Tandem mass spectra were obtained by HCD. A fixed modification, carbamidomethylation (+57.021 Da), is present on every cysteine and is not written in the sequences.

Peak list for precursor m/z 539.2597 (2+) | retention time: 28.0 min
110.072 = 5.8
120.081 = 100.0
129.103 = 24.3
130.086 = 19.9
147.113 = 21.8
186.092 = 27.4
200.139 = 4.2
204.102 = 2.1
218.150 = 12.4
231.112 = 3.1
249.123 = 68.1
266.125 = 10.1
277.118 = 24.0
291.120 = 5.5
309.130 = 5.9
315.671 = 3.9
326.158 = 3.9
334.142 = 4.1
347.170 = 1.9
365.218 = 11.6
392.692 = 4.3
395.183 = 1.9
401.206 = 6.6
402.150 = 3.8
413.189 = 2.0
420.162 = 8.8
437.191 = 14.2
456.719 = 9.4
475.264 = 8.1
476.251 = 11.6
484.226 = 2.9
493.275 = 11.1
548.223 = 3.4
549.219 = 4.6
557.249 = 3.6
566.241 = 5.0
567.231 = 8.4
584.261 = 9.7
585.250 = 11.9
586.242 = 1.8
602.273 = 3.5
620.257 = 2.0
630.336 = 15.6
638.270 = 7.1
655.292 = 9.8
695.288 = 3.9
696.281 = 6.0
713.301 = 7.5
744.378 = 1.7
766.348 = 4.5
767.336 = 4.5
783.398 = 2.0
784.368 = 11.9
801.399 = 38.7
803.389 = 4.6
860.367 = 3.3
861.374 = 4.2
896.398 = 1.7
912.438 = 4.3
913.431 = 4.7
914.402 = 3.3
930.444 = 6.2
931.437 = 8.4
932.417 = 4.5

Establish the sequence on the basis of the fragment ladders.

The neutral mass calculated from the precursor m/z 539.2597 and charge 2+ is 1076.505 Da.

y-ion ladder, read starting at the C-terminus, from H2O plus a proton (19.018):
y1 147.113: +128.095 = K
y2 218.150: +71.037 = A
y3 365.218: +147.068 = F
y4 493.275: +128.057 = Q
y5 630.336: +137.061 = H
y6 744.378: +114.042 = N
y7 801.399: +57.021 = G
y8 930.444: +129.045 = E
Intact peptide (MH+) less the final y ion: 147.07 = F

b series, N-terminal residue first, counted from a proton (1.007):
b2 277.118: +276.111 = a gap that could be E + F
b3 334.142: +57.024 = G
b? 713.301: +379.159 = a gap of unknown composition
b? 860.367: +147.066 = F
MH+ minus water minus the last b ion: 199.13 = a gap that could be A + K

Matched peptide: FEGNHQFAK. Calculated mass: 1076.504 Da.

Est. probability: 0.99
Peak annotations:
m/z 110.07: immonium H
m/z 120.08: immonium F
m/z 129.10: y1-H2O
m/z 130.09: y1-NH3
m/z 147.11: y1
m/z 200.14: y2-H2O
m/z 218.15: y2
m/z 249.12: a2
m/z 266.13: int. HQ
m/z 277.12: b2
m/z 309.13: int. GNH
m/z 315.67: y5(2+)
m/z 334.14: b3
m/z 347.17: int. QFA
m/z 365.22: y3
m/z 392.69: y7-NH3(2+)
m/z 401.21: y7(2+)
m/z 437.19: int. GNHQ
m/z 456.72: y8-H2O(2+)
m/z 475.26: y4-H2O
m/z 476.25: y4-NH3
m/z 484.23: int. HQFA
m/z 493.28: y4
m/z 567.23: b5-H2O
m/z 630.34: y5
m/z 695.29: b6-H2O
m/z 713.30: b6
m/z 744.38: y6
m/z 784.37: y7-NH3
m/z 801.40: y7
m/z 860.37: b7
m/z 912.44: y8-H2O
m/z 930.44: y8